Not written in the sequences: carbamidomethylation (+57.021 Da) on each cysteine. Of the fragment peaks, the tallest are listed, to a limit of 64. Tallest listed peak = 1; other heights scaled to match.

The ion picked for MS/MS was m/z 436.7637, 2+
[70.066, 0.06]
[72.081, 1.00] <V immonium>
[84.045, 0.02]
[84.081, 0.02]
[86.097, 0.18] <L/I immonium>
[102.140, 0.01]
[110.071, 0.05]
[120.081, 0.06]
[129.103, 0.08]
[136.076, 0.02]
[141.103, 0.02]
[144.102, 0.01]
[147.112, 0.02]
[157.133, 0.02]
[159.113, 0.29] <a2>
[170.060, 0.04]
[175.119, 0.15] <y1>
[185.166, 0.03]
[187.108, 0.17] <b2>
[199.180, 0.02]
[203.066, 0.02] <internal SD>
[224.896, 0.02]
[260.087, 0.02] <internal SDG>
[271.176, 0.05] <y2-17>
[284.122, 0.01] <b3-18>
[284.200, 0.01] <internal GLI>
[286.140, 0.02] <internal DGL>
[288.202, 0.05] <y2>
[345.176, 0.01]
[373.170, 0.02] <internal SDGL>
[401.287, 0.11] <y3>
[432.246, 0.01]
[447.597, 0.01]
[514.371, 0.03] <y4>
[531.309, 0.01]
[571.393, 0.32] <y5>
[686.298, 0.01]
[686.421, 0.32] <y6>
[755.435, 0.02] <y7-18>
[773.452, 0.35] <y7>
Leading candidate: VSDGLIIR, 0.99
PTMs: none; Precursor mass error: +0.1 ppm; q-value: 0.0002; Peptide ends: one end was not made by the enzyme

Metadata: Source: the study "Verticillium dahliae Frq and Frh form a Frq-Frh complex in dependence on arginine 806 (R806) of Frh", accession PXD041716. Source organism: Verticillium dahliae JR2. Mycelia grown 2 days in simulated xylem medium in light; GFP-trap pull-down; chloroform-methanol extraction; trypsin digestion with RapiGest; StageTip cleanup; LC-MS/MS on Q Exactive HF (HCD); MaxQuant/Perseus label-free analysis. The sample: strain: JR2; material: mycelium; medium: simulated xylem medium; time: 2 days; extract: GFP pull-down eluate. Protease for the digest: trypsin. For these measurements the instrument was Q Exactive HF. The software merged each recognised isotope cluster into one peak at charge 1.